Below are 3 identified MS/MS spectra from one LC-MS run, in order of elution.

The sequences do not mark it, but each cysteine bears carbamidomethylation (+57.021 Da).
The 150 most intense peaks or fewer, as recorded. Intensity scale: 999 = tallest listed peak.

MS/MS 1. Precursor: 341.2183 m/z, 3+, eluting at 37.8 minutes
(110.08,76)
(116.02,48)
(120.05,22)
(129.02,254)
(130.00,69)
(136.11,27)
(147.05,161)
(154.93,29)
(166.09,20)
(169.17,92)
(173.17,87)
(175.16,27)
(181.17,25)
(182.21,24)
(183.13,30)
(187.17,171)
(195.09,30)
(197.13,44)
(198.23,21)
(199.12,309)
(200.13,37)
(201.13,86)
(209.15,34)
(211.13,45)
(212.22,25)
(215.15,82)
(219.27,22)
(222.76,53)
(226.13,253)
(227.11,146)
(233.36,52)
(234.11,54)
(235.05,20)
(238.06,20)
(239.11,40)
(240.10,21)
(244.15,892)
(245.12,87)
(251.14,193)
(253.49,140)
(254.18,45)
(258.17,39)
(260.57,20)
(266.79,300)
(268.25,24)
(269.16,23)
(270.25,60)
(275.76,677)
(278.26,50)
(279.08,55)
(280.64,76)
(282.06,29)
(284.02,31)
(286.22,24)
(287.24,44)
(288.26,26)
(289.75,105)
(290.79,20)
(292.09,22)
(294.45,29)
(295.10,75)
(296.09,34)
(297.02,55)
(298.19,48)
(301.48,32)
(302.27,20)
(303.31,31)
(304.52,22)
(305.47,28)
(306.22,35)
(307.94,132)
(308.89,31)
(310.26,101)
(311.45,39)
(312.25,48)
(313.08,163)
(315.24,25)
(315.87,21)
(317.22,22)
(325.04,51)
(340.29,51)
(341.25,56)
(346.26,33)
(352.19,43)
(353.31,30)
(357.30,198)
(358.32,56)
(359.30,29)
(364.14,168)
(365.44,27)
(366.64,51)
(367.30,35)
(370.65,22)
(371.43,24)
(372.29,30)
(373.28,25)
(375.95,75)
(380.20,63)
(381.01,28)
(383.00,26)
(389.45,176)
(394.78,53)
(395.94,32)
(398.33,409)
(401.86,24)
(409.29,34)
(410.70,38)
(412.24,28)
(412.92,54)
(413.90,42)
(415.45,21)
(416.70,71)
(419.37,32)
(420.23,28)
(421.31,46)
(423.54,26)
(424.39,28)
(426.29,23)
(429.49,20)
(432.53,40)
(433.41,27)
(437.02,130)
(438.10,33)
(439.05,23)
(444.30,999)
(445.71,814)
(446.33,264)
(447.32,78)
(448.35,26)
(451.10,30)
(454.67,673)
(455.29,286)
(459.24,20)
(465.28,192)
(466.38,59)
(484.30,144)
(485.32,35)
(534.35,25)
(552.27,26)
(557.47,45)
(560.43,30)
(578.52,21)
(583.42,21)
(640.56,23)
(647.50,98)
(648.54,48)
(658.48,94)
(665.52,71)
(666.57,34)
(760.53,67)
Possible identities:
- LIHTLSLPK (firm, 99%)
Fragment assignments: 110.08: imm H, 129.02: y1-H2O, 147.05: y1, 199.12: a2, 226.13: y2-H2O, 244.15: y2, 289.75: b5 2+, 357.30: y3, 358.32: y3 13C, 364.14: b3, 398.33: y7 2+, 444.30: y4, 454.67: y8 2+, 465.28: b4, 466.38: b4 13C, 658.48: y6

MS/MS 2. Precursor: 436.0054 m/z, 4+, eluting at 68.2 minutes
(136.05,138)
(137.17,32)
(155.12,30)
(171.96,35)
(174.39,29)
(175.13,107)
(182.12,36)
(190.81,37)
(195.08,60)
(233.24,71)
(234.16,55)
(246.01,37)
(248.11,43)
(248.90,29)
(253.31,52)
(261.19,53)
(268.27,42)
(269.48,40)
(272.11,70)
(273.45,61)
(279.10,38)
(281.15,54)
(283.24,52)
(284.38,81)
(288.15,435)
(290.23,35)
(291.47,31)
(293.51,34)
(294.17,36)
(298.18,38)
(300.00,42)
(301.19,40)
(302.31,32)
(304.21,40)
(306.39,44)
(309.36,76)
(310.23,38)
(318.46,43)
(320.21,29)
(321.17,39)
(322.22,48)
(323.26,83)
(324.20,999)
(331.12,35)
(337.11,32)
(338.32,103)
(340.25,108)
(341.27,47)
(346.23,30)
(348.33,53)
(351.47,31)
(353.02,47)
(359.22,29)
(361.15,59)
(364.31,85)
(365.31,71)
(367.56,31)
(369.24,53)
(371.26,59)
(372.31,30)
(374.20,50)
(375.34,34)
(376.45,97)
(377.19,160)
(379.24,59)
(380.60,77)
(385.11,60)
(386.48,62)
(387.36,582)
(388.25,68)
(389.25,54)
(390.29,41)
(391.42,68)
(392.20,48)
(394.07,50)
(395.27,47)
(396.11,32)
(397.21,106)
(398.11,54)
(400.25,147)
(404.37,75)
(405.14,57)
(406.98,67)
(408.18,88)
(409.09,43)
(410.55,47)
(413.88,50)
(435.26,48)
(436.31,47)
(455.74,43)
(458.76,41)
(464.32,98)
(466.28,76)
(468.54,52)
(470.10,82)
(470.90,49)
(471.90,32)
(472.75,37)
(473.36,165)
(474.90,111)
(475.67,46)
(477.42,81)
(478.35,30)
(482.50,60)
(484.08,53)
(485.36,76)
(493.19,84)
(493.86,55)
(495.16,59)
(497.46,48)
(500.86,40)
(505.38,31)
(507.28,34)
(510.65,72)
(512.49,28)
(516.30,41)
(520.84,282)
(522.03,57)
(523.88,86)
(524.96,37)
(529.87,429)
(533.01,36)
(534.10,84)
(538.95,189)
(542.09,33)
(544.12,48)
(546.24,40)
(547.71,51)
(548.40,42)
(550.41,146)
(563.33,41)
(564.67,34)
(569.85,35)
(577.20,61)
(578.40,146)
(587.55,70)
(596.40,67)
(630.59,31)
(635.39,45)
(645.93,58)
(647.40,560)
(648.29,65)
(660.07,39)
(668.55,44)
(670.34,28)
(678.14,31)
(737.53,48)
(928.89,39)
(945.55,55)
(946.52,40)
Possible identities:
- IHLISTQSTIPYVLR (firm, 99%)
Fragment assignments: 136.05: imm Y, 175.13: y1, 288.15: y2, 324.20: y5 2+, 364.31: b3, 387.36: y3, 388.25: y3 13C, 397.21: b7 2+, 474.90: y8 2+, 477.42: b4, 478.35: b4 13C, 529.87: y9-H2O 2+, 538.95: y9 2+ or b10-H2O 2+, 550.41: y4, 647.40: y5, 648.29: y5 13C

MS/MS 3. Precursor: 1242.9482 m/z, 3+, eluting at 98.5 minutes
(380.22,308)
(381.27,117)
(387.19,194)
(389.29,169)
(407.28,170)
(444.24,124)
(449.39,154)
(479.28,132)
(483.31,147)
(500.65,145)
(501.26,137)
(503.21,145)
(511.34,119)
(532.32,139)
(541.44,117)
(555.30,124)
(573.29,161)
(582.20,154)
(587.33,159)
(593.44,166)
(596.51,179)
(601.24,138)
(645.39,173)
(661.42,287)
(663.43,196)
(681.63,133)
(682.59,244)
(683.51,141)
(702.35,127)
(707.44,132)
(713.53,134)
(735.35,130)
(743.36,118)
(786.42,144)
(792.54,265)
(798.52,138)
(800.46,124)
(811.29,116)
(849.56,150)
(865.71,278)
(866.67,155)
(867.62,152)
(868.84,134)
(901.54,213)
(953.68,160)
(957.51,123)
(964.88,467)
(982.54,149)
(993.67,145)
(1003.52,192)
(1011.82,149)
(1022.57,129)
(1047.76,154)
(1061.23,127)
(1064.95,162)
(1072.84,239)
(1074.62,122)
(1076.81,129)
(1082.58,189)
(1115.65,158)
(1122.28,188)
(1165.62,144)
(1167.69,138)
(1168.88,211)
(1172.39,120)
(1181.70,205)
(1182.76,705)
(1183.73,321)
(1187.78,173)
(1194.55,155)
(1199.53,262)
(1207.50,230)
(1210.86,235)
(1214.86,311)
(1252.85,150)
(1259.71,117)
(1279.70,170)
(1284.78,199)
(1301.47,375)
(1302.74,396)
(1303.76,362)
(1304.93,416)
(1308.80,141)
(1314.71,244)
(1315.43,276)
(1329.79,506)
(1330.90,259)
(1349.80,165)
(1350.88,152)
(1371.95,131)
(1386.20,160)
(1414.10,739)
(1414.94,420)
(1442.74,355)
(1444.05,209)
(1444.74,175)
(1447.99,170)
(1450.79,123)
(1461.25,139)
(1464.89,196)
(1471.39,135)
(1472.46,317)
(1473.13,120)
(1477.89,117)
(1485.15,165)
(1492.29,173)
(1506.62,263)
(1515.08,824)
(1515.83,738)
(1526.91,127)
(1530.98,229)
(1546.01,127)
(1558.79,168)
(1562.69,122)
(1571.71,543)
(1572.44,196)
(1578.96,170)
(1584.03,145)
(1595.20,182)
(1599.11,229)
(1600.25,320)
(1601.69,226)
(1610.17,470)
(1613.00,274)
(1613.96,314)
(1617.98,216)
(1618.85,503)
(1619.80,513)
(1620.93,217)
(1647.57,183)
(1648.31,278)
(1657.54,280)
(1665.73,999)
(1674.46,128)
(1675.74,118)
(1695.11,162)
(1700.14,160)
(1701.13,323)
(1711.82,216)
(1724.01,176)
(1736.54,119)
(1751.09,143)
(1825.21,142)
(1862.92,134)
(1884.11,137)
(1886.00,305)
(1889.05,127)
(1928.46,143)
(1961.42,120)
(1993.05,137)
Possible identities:
- TGPAASTLSDGAAAEALVESSEVAVIGFFKDVESDSAK (good, 90%)
Fragment assignments: 380.22: b5-H2O, 735.35: y7, 786.42: b9, 901.54: b10, 1072.84: y20 2+, 1082.58: b13-H2O, 1122.28: y21 2+, 1199.53: b26 2+, 1301.47: b28 2+, 1329.79: y12, 1330.90: y12 13C, 1349.80: y26 2+, 1414.10: y28 2+, 1442.74: y13, 1471.39: y29 2+, 1515.08: y30 2+, 1571.71: y31 2+, 1613.00: y15 or y32-H2O 2+, 1665.73: y33 2+, 1701.13: y34 2+, 1711.82: y16 or b35 2+, 1736.54: y35 2+

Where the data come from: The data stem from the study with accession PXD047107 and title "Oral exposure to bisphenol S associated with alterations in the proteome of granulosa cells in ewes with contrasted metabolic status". Sample species: Ovis aries. Recorded for this sample: strain: Ile-de-France; material: granulosa cells from preovulatory follicles; fraction: gel band 1. Enzyme used for proteolysis: trypsin. The experiment used LTQ Orbitrap Velos as its mass spectrometer. Fragment m/z values are accurate only to about 0.5.